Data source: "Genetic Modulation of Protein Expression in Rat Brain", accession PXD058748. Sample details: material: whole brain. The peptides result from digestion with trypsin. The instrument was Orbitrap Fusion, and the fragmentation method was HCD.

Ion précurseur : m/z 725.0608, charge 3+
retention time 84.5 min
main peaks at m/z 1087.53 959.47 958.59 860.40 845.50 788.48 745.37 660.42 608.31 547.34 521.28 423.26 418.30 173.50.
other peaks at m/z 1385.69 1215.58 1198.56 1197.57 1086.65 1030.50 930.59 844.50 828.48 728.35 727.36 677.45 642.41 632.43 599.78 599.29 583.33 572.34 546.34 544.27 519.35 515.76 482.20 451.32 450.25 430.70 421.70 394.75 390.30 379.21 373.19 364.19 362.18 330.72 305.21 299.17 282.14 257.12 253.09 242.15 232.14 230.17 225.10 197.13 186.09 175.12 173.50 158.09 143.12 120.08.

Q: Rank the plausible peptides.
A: (+304.21)-LELQGIQGAVDHSAAFGR
Confidence: almost certain

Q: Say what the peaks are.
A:
175.12	y1
232.14	y2
379.21	y3
450.25	y4
521.28	y5
608.31	y6
745.37	y7
373.19	y7²⁺
860.40	y8
430.70	y8²⁺
959.47	y9
1030.50	y10
515.76	y10²⁺
1087.53	y11
544.27	y11²⁺
1215.58	y12
1385.69	y14
418.30	b1
547.34	b2
660.42	b3
788.48	b4
845.50	b5
958.59	b6
1086.65	b7
158.09	y1-NH3
362.18	y3-NH3
727.36	y7-H2O
728.35	y7-NH3
364.19	y7-H2O²⁺
421.70	y8-H2O²⁺
1197.57	y12-H2O
1198.56	y12-NH3
599.29	y12-H2O²⁺
599.78	y12-NH3²⁺
642.41	b3-H2O
828.48	b5-NH3
390.30	a1
519.35	a2
632.43	a3
930.59	a6
186.09	int. QG
225.10	int. HS
242.15	int. LQ
253.09	int. DH
257.12	int. QGA
299.17	int. LQG
120.08	imm. F
305.21	intact tag

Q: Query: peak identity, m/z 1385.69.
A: m/z 1385.69 is y14: the last 14 residues (GIQGAVDHSAAFGR), charge 1+.

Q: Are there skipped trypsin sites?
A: There are none.

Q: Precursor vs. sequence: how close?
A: Taking 725.0610 as the calculated m/z, the error equals -0.3 ppm.

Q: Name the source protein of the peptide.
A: Glyoxalase domain-containing protein 4 (Glod4, Q5I0D1), residues 184 to 201 (shared; other genes: 1).